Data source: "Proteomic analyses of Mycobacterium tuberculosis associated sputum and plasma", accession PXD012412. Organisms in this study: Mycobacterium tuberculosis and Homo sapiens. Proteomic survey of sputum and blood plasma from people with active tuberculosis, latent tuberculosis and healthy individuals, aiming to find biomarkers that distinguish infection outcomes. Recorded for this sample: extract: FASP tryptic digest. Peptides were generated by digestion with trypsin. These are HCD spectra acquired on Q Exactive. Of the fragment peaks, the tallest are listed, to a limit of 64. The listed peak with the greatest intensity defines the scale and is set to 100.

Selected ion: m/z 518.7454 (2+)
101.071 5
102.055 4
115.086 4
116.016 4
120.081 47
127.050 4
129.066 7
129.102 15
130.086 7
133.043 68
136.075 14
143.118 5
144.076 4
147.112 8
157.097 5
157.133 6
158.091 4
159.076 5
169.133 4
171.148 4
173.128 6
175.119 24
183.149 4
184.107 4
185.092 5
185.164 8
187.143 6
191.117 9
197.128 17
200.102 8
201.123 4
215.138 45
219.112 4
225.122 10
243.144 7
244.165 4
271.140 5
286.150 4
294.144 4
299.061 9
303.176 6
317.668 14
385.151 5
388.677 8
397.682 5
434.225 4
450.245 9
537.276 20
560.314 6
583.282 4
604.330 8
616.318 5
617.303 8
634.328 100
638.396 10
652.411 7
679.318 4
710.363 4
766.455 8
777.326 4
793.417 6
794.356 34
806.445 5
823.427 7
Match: EIC(+57.02)PSFQR (near certain, 99%)
Elemental formula: C44H69N13O14S | Theoretical neutral mass: 1035.4808 Da | Matched intensity: 62% | Bond coverage: 6 of 7 | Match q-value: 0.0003 | From protein: Uteroglobin (SCGB1A1, P11684) | Location: 22-29 | Protein's organism: Homo sapiens | Specificity: one end was not made by the enzyme
Identified fragments:
101.071 5 imm. Q
102.055 4 a1
115.086 4 n/a
116.016 4 n/a
120.081 47 imm. F
127.050 4 n/a
129.066 7 n/a
129.102 15 n/a
130.086 7 n/a
133.043 68 imm. C(cam)
136.075 14 n/a
143.118 5 n/a
144.076 4 n/a
147.112 8 n/a
157.097 5 int PS-28
157.133 6 n/a
158.091 4 y1-17
159.076 5 n/a
169.133 4 n/a
171.148 4 n/a
173.128 6 n/a
175.119 24 y1
183.149 4 n/a
184.107 4 n/a
185.092 5 int PS
185.164 8 n/a
187.143 6 n/a
191.117 9 n/a
197.128 17 n/a
200.102 8 n/a
201.123 4 n/a
215.138 45 a2
219.112 4 n/a
225.122 10 b2-18
243.144 7 n/a
244.165 4 n/a
271.140 5 n/a
286.150 4 y2-17
294.144 4 n/a
299.061 9 n/a
303.176 6 y2
317.668 14 y5(2+)
385.151 5 b3-18
388.677 8 y6-18(2+)
397.682 5 y6(2+)
434.225 4 n/a
450.245 9 y3
537.276 20 y4
560.314 6 n/a
583.282 4 n/a
604.330 8 n/a
616.318 5 y5-18
617.303 8 y5-17
634.328 100 y5
638.396 10 n/a
652.411 7 n/a
679.318 4 n/a
710.363 4 n/a
766.455 8 n/a
777.326 4 y6-17
793.417 6 n/a
794.356 34 y6
806.445 5 n/a
823.427 7 n/a